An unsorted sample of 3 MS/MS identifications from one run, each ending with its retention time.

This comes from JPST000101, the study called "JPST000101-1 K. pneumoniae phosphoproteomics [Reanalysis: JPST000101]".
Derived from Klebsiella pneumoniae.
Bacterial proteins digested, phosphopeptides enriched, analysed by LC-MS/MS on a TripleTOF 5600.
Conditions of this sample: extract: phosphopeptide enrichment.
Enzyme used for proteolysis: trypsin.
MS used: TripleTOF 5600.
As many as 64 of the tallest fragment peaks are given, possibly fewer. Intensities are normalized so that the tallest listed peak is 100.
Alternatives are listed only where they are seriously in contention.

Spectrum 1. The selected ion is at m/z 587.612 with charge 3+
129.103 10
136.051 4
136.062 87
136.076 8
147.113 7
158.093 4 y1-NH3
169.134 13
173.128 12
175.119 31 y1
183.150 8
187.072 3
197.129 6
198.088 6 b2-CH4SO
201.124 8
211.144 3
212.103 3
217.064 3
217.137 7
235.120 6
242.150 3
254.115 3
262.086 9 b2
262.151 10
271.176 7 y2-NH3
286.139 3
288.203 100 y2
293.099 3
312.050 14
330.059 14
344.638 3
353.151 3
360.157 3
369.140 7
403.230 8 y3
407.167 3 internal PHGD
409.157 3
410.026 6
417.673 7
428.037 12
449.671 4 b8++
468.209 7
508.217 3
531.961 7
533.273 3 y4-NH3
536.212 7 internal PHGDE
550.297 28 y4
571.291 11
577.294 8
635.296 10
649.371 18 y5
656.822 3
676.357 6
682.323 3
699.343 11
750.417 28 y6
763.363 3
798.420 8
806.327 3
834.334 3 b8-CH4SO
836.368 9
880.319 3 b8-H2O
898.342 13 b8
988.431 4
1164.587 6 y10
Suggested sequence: M[+15.9949]NTPHGDEITVFDLR
Confidence: 99%
Competing matches: none in contention
Eluted at 49.4 min

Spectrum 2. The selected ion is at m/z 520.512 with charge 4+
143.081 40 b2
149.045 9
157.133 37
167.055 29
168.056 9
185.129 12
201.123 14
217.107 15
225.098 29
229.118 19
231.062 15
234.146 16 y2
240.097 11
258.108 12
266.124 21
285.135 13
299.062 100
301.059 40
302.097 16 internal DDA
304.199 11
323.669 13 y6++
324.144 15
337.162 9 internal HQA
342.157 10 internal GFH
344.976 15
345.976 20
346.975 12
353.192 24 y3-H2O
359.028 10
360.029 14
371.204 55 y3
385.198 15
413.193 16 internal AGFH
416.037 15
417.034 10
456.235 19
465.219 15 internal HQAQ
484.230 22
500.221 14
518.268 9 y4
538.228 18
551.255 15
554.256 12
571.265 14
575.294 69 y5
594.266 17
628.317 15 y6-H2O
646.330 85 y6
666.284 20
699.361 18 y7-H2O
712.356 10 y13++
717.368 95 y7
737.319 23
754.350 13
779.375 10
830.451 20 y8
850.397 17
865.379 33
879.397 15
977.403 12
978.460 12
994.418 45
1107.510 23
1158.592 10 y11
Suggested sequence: AAIDDAVHQAQELAAGFHSK
Confidence: 99%
Competing matches: none in contention
Eluted at 60.4 min

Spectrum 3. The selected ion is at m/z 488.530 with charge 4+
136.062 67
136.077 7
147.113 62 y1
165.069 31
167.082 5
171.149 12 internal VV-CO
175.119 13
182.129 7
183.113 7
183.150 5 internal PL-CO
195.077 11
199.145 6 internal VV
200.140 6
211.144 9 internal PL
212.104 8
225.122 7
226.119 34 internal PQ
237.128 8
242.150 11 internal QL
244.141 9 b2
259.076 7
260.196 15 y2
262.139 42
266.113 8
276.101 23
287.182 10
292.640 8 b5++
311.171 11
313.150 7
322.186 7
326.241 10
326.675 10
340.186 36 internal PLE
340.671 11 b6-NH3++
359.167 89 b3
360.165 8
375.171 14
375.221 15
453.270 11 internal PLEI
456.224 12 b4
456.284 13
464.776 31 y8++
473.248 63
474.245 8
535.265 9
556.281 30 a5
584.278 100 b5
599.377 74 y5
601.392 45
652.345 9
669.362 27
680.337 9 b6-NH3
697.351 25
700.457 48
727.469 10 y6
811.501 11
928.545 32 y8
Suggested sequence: SRDPQLQVVSNKPLEIK
Confidence: 99%
Competing matches: none in contention
Eluted at 39.5 min